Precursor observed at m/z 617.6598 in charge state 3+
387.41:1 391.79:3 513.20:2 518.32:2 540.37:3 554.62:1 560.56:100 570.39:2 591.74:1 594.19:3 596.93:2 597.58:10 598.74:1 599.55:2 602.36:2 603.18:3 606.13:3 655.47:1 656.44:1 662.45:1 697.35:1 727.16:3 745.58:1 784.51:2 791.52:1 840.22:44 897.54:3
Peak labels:
540.37: y(4)
897.54: y(7)
727.16: y(11)(2+)
840.22: y(13)(2+)
560.56: y(13)(3+)
594.19: y(14)(3+)
Best match: ATPEEK[+57.0215]LKLEDFFAR
Assignment confidence: low
Could also be: ATPEE[+57.0215]KLKLEDFFAR [very low]; ATPEEKLK[+57.0215]LEDFFAR [very low]
The doubt is over which residue is modified.
Neutral mass: 1849.958 Da

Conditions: Taxon: Homo sapiens. The sample: genotype: G6PD site-specific acetyl-lysine K432; extract: in-gel trypsin digest of G6PD band. The protein sample was treated with trypsin for digestion. The instrument in this experiment was LTQ Orbitrap; ions were fragmented by CID. Fragments were measured at unit resolution, so match them within 0.5 m/z.